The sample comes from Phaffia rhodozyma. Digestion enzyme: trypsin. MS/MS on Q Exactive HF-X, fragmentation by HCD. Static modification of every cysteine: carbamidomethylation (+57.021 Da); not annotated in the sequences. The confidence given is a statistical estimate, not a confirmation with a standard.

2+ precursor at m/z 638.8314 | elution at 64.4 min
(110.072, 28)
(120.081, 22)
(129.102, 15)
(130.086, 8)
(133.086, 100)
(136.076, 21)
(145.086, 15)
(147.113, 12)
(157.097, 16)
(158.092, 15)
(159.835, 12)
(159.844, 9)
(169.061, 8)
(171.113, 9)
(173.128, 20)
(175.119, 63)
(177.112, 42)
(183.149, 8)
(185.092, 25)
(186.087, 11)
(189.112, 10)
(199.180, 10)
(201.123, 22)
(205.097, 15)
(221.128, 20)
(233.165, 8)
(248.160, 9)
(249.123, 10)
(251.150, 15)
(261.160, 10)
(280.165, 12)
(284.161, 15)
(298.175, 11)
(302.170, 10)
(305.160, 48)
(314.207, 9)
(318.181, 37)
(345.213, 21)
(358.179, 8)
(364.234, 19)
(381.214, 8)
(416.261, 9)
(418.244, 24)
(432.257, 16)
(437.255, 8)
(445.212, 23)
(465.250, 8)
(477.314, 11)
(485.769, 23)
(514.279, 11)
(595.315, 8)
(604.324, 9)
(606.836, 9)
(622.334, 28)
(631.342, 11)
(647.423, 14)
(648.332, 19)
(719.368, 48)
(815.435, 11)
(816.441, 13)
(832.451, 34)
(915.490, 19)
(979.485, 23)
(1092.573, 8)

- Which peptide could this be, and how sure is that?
  - SPIM(ox)IATDVASR: 99%

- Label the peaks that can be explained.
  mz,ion
157.10,a2
158.09,y1-NH3
175.12,y1
185.09,b2
280.17,b3-H2O
298.18,b3
358.18,int. PIM(ox)
381.21,b4-CH4SO
432.26,y4
445.21,b4
595.32,y11++
606.84,p-CH4SO++
648.33,y6
719.37,y7
832.45,y8
915.49,y9-CH4SO
979.49,y9
1092.57,y10

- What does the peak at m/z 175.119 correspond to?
  Assignment for m/z 175.119: y1, i.e. the last residue (R), charge 1+.